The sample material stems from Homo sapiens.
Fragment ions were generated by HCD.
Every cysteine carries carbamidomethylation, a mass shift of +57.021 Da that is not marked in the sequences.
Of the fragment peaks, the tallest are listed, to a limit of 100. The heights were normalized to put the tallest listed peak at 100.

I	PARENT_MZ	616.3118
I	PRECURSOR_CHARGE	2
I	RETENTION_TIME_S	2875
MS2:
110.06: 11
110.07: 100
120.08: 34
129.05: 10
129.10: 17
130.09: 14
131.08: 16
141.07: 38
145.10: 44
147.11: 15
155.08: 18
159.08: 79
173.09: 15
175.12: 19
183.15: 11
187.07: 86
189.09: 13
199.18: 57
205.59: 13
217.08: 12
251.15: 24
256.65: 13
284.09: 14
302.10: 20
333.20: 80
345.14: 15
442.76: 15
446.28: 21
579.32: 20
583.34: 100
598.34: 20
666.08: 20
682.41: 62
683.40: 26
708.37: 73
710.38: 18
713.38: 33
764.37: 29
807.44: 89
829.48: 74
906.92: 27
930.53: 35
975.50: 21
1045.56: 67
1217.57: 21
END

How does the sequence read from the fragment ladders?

Precursor m/z = 616.3118, charge = 2+, neutral mass = 1230.609 Da.

y ions: C-terminus first, starting mass water plus a proton (19.018):
y1 147.11: +128.09 = K
y2 333.20: +186.09 = W
y3 446.28: +113.08 = L/I
y4 583.34: +137.06 = H
y5 682.41: +99.07 = V
y6 829.48: +147.07 = F
y7 930.53: +101.05 = T
y8 1045.56: +115.03 = D
The last y ion falls 186.06 short of MH+, which corresponds to a gap (could be A + D, or E + G, in either order)

Stepping through the b ions from the N-terminus, beginning from a proton (1.007):
b ion 187.07: +186.06 = a gap (could be W, or A + D, or E + G, in either order)
b ion 302.10: +115.03 = D

That gives <186.06>DTFVHLWK; these steps do not settle the rest. L stands for leucine or isoleucine, which have the same mass.

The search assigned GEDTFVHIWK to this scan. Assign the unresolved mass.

186.06 Da is GE, whose residues add up to 186.064.
Total: 1230.603 Da calculated, 1230.609 Da from the precursor.

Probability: 0.99
What each peak is: imm. H = 110.07; y(4) = 583.34; b(2) = 187.07; y(2) = 333.20; a(2) = 159.08; y(6) = 829.48; y(8) = 1045.56; y(5) = 682.41; y(7) = 930.53; imm. F = 120.08; internal HI = 251.15; y(3) = 446.28; b(3) = 302.10; y(1)-H2O = 129.10; y(1) = 147.11; y(1)-NH3 = 130.09; b(3)-H2O = 284.09; internal DT-CO = 189.09; internal DT = 217.08